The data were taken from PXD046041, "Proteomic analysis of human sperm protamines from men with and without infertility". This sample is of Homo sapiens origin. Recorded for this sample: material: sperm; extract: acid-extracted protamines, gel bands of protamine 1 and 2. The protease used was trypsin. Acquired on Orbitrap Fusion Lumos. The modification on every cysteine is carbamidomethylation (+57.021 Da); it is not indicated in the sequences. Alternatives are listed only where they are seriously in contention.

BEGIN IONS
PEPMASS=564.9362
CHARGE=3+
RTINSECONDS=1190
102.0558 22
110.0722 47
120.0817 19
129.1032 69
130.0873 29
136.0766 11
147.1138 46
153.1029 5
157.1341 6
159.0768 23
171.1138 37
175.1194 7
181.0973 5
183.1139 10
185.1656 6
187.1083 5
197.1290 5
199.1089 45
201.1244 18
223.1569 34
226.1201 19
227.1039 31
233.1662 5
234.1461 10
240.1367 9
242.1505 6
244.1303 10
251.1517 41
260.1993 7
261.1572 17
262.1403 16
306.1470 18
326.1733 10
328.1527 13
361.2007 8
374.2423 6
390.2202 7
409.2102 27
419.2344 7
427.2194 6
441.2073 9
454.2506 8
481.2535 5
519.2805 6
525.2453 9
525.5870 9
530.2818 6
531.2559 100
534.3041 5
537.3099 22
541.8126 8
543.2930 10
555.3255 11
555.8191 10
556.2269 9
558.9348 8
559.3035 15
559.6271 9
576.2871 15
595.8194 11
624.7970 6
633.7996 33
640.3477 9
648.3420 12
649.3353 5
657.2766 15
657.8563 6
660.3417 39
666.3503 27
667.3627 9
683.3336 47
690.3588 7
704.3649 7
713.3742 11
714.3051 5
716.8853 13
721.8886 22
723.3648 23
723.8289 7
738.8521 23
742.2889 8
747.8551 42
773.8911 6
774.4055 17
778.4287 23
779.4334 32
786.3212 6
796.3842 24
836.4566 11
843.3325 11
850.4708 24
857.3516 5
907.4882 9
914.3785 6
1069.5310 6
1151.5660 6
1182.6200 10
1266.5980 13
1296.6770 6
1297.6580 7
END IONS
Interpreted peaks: no assignments
Putative IDs: unassigned
Measured neutral mass: 1691.787 Da